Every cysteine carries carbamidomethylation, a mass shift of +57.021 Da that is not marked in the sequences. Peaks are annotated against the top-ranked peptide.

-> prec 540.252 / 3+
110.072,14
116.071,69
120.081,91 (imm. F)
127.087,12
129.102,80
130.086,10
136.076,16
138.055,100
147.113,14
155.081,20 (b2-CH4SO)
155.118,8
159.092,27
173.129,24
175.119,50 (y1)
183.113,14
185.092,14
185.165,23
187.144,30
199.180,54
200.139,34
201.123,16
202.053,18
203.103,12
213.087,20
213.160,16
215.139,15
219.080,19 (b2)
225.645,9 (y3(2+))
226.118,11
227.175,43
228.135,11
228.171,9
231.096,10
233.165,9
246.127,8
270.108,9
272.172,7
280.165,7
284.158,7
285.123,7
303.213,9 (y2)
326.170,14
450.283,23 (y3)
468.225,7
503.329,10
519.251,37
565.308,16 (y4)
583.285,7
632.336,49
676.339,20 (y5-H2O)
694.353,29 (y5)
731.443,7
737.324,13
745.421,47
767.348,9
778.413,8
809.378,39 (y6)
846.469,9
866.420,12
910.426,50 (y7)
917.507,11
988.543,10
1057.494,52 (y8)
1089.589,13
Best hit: AM(ox)ETIFTDEDFKR
How sure: confident
Other possibilities: none close
Mods: oxidation on M2 | Elemental formula: C70H107N17O25S | Bond coverage: 9 of 12 | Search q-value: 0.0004 | Neutral mass: 1617.734 Da | Stretches of unproven order: A1-M2, E3-I5

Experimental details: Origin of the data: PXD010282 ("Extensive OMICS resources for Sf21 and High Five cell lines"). The study's record names Spodoptera frugiperda and Trichoplusia ni. The sample: strain: Sf21; material: cells; extract: tryptic peptides, high pH reversed-phase prefractionated; method: MaxQuant Andromeda peak list, HCD FTMS. The proteins had been digested by trypsin. Fragments with a clear isotope pattern were recalculated as singly charged ions.